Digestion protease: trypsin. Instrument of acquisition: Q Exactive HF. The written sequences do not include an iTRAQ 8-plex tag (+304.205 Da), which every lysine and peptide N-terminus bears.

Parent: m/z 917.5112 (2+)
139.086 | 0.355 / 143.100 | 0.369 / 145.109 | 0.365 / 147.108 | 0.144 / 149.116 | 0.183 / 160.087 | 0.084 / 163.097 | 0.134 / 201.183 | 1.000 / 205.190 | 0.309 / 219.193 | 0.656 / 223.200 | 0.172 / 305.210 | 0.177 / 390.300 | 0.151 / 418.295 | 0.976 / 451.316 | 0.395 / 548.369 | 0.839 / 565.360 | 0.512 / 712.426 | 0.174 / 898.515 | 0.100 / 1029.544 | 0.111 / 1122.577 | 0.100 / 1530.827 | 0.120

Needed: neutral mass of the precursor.
Neutral mass: 1833.008 Da; formula: (m/z − 1.00728) × 2.

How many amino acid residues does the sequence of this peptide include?
9 residues.

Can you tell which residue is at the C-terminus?
The residue is lysine (K).

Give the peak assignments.
| m/z | ion |
|---|---|
| 451.316 | y1 |
| 548.369 | y2 |
| 1122.577 | y6 |
| 418.295 | b1 |
| 565.360 | b2 |
| 712.426 | b3 |
| 898.515 | b4 |
| 1029.544 | b5 |
| 390.300 | a1 |
| 305.210 | intact tag |

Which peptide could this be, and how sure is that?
{"LFFWMQEPK": 0.99}

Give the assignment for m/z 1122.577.
Ion y6 is the peak at m/z 1122.577: the last 6 residues (WMQEPK), charge 1+.

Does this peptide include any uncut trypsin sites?
The peptide contains none.

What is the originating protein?
ADRM1 26S proteasome ubiquitin receptor (A0A3Q1FZ86), residues 104 to 112; number of other genes with the same peptide: 2.